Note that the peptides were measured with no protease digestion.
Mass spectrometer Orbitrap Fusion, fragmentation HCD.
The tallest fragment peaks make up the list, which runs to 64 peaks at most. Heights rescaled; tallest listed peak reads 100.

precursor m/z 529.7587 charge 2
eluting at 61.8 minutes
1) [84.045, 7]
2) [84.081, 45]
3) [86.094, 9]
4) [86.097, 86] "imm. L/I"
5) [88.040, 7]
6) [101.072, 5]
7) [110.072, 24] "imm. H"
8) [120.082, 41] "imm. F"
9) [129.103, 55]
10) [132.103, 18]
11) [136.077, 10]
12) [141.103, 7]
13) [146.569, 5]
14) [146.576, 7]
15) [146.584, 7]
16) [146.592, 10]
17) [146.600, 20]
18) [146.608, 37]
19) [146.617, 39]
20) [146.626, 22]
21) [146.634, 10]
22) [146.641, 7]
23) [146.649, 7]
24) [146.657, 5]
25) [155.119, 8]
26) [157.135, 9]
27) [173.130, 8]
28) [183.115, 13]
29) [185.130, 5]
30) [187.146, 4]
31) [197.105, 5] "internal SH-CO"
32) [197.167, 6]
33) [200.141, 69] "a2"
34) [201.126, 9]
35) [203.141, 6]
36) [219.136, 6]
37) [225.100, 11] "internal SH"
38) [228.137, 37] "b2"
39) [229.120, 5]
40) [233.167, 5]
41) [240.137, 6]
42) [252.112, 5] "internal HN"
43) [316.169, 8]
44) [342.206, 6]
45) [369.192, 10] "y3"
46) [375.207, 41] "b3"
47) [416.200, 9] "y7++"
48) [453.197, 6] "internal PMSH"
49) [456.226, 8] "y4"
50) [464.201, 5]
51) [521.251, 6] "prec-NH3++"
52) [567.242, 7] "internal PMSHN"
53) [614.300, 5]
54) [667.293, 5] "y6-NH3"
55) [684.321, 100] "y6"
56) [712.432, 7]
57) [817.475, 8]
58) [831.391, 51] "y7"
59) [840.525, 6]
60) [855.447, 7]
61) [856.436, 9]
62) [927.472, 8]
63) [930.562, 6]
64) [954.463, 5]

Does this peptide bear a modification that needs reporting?
No.

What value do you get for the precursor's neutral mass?
1057.503 Da = 2 × (m/z − 1.00728).

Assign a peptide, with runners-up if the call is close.
NLFPMSHNV
Probability correct: 99%
Competing matches: -

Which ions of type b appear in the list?
b2 and b3.

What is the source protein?
Tetratricopeptide repeat protein 7B (TTC7B, Q86TV6), residues 724 to 732.

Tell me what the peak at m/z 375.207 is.
The ion b3 accounts for m/z 375.207: the first 3 residues (NLF), charge 1+.